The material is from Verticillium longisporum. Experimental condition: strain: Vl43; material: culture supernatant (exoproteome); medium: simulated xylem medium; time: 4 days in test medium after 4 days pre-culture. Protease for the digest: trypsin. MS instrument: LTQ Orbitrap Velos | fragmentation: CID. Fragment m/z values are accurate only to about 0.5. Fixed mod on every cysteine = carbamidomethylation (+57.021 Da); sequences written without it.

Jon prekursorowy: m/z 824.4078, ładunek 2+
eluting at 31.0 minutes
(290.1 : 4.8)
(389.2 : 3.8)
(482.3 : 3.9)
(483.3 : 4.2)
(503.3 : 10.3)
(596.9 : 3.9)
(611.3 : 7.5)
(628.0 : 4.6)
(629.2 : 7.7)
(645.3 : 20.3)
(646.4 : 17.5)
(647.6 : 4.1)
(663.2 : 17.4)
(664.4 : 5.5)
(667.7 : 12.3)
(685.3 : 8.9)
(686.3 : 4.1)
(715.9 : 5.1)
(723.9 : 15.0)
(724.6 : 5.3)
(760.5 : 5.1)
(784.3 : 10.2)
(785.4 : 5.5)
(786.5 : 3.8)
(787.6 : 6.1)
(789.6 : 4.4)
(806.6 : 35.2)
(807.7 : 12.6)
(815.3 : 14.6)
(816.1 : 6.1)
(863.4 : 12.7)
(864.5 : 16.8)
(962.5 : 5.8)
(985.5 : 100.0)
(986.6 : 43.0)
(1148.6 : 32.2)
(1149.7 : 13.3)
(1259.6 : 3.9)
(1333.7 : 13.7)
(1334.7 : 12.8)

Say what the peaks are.
y2 +DR at 290.1, y3 +V at 389.2, y4 +N at 503.3, y9 at 985.5, y10 +Y at 1148.6, y12 +GQ at 1333.7, y12^2 at 667.7, y13^2 +I at 723.9, b6 at 663.2, b7 +P at 760.5, b5-18 at 482.3, b5-17 at 483.3, b6-18 at 645.3, prec-18^2 at 815.3, b6 M+1 at 664.4, y9 M+1 at 986.6, y10 M+1 at 1149.7, y12 M+1 at 1334.7

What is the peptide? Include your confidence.
NSIGQYPTGNINVDR (confidence 0.99)

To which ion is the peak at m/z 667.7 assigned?
What appears at m/z 667.7 is y12^2, namely the last 12 residues (GQYPTGNINVDR), charge 2+.

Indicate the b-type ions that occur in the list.
b6 and b7.